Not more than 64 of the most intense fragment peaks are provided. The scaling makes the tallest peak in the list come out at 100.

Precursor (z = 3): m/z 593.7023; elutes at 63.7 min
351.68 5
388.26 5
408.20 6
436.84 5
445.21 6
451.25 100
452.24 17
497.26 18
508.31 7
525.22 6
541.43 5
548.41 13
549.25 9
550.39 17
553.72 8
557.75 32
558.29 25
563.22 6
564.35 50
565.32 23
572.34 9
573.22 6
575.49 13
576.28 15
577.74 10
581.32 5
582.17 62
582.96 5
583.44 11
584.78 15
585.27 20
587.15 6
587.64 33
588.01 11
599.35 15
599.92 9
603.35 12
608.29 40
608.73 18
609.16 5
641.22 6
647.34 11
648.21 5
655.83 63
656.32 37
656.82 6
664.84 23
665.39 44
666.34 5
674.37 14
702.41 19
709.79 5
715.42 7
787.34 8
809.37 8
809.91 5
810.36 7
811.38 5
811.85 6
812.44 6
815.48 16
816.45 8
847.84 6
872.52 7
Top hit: (+304.21)-AVQVIGNQTLK(+304.21)
Conf.: 99%
Formula: C67[13C]14H141N17[15N]4O22 | Theoretical neutral mass: 1778.0911 Da | Precursor error: -3.4 ppm | Matched intensity: 55% | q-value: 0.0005
Identified fragments: 451.25 y1; 564.35 y2; 665.39 y3; 603.35 b3; 815.48 b5; 408.20 b5(2+); 872.52 b6; 436.84 b6(2+); 557.75 b8(2+); 608.29 b9(2+); 664.84 b10(2+); 585.27 b3-18; 599.35 b9-18(2+); 655.83 b10-18(2+); 674.37 a4; 702.41 b4 or y10(2+); 587.64 parent-18(3+); 452.24 y1 M+1; 565.32 y2 M+1; 666.34 y3 M+1; 816.45 b5 M+1

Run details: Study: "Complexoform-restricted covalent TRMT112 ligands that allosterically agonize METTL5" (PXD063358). Species of origin: Homo sapiens. The proteins underwent trypsin digestion. Method used for fragmentation: CID. Fragment masses are of low resolution, good to about 0.5 m/z.